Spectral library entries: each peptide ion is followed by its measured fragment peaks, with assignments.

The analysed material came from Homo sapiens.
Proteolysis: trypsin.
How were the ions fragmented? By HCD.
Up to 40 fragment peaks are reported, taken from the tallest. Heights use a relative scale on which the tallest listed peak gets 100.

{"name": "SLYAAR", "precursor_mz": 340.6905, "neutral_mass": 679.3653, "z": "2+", "mzs": [112.0874, 114.0667, 115.0870, 116.0711, 119.0496, 128.1074, 136.0760, 143.0816, 157.1091, 158.0928, 173.1289, 175.1193, 186.1240, 201.1238, 207.1133, 229.1300, 235.1081, 246.1566, 249.1602, 282.1562, 300.1672, 306.1453, 317.1937, 321.1566, 445.2211, 446.2066, 462.2460, 463.2307, 480.2576, 593.3420], "intensities": [1, 3, 3, 2, 1, 6, 20, 1, 1, 9, 100, 24, 2, 6, 7, 11, 9, 8, 2, 2, 4, 3, 21, 1, 2, 1, 1, 7, 72, 1], "annotation": ["R-NH3 immonium", "", "internal AA-CO", "", "", "", "Y immonium", "internal AA", "y1-H2O", "y1-NH3", "a2", "y1", "", "b2", "internal YA-CO", "y2-NH3", "internal YA", "y2", "", "", "y3-NH3", "internal YAA", "y3", "", "", "", "y4-H2O", "y4-NH3", "y4", "y5"]}
How sure: 99%

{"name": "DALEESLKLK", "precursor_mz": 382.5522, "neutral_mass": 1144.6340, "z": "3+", "mzs": [120.0808, 129.1026, 130.0866, 136.0758, 141.0661, 147.1131, 157.1338, 159.0635, 159.0767, 187.0715, 195.1133, 215.1393, 230.9093, 231.0979, 237.1230, 241.0817, 242.1864, 243.1341, 254.1494, 260.1973, 328.1138, 350.2245, 371.2077, 388.2919, 405.7387, 414.7456, 423.7507, 441.1946, 480.2969, 501.3763, 553.3347, 571.3453, 588.4103, 617.3620, 682.3801, 699.4335, 700.3938, 717.4488, 829.4894, 846.4942], "intensities": [14, 49, 13, 4, 23, 18, 11, 4, 100, 33, 4, 43, 4, 4, 4, 4, 8, 34, 9, 16, 5, 9, 10, 20, 8, 64, 8, 4, 23, 8, 4, 4, 29, 5, 4, 11, 4, 52, 4, 28], "annotation": ["", "y1-H2O", "y1-NH3", "", "", "y1", "", "", "a2", "b2", "", "internal LE-CO", "", "", "", "", "y2-H2O", "internal LE", "", "y2", "", "y6-H2O^2", "", "y3", "", "y7-H2O^2", "y7^2", "", "y8^2", "y4", "", "", "y5", "", "", "", "", "y6", "", "y7"]}
How sure: 99%